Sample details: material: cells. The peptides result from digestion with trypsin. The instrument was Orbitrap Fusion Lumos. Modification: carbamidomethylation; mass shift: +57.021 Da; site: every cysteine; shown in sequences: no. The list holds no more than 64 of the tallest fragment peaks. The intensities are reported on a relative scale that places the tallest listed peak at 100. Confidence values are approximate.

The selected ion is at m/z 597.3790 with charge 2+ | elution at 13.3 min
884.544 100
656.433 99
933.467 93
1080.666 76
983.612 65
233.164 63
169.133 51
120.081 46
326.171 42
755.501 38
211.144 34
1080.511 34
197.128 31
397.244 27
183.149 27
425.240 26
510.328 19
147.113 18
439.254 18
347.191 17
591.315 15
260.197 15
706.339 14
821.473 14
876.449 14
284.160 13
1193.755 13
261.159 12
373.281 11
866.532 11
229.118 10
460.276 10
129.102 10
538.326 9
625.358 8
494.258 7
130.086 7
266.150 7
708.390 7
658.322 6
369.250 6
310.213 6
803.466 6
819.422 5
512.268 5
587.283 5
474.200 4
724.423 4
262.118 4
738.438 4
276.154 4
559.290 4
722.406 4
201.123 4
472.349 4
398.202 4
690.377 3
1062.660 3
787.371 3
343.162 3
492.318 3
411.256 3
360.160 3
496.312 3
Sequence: LPVEVPSVILK (99%)
Elemental formula: C57H100N12O15
Cleavages seen: 9 of 10
Order not shown by the fragments: P6-S7
Marked peaks: 147.113 is y1 | 260.197 is y2 | 373.281 is y3 | 472.349 is y4 | 656.433 is y6 | 755.501 is y7 | 884.544 is y8 | 983.612 is y9 | 1080.666 is y10 | 211.144 is b2 | 310.213 is b3 | 439.254 is b4 | 538.326 is b5 | 722.406 is b7 | 821.473 is b8 | 129.102 is y1-H2O | 130.086 is y1-NH3 | 369.250 is y7-H2O 2+ | 866.532 is y8-H2O | 1062.660 is y10-H2O | 803.466 is b8-H2O | 183.149 is a2 | 510.328 is a5 | 1193.755 is prec | 169.133 is internal-PV-CO | 197.128 is internal-PV | 201.123 is internal-VE-CO | 229.118 is internal-VE | 266.150 is internal-VPS-H2O | 284.160 is internal-VPS | 326.171 is internal-PVE | 397.244 is internal-PSVI | 425.240 is internal-PVEV